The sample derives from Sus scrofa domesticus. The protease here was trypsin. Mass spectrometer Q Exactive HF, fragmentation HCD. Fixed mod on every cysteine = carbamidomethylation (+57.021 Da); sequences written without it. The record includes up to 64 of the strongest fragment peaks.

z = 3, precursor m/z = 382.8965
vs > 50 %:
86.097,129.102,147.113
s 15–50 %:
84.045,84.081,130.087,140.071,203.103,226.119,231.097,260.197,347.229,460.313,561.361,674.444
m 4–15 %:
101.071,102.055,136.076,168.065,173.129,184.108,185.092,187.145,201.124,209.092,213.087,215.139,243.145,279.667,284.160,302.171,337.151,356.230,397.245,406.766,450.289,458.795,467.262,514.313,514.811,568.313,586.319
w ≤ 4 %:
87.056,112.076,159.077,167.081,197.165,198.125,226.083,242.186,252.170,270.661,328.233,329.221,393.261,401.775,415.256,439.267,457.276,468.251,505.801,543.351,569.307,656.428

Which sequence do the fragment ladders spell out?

The precursor at m/z 382.8965 with charge 3+ has a neutral mass of 1145.668 Da.

y series, read from the C-terminus, starting from water plus a proton (19.018):
y1 147.113: +128.095 = K
y2 260.197: +113.084 = L/I
y3 347.229: +87.032 = S
y4 460.313: +113.084 = L/I
y5 561.361: +101.048 = T
y6 674.444: +113.083 = L/I
Final y -> MH+: 472.23 = a gap that this step does not resolve

The b series goes from the N-terminus, and its starting value is a proton (1.007):
b2 231.097: +230.090 = a gap that fits E + T, or M + V (order open)
b? 586.319: +355.222 = a gap that this step does not resolve

The complement of y 674.444 lies 242.14 from b 231.097: a gap that fits E + L/I, or K + N (order open)

Partial sequence: <230.090><242.14>LTLSLK. L stands for leucine or isoleucine, which have the same mass.

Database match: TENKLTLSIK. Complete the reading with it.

The gap of 230.090 is TE, calculated 230.090.
The gap of 242.14 is NK, calculated 242.138.
Peptide mass: 1145.666 Da (calculated).

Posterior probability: 0.99
Fragment annotation:
imm E-18: 84.045
imm K-17: 84.081
imm L/I: 86.097
imm N: 87.056
imm E: 102.055
y1-18: 129.102
y1-17: 130.087
y1: 147.113
int(LS-28): 173.129
int(LT-28): 187.145
int(LS): 201.124
a2: 203.103
b2-18: 213.087
int(LT): 215.139
b2: 231.097
y2-18: 242.186
int(NK): 243.145
y2: 260.197
int(TLS-18): 284.160
int(TLS): 302.171
y3-18: 329.221
y3: 347.229
int(NKL): 356.230
y7-17^2: 393.261
y7^2: 401.775
int(LTLS): 415.256
int(NKLT): 457.276
y8^2: 458.795
y4: 460.313
y9-18^2: 514.313
y9-18^2 M+1: 514.811
y5-18: 543.351
y5: 561.361
b5-18: 568.313
b5: 586.319
y6-18: 656.428
y6: 674.444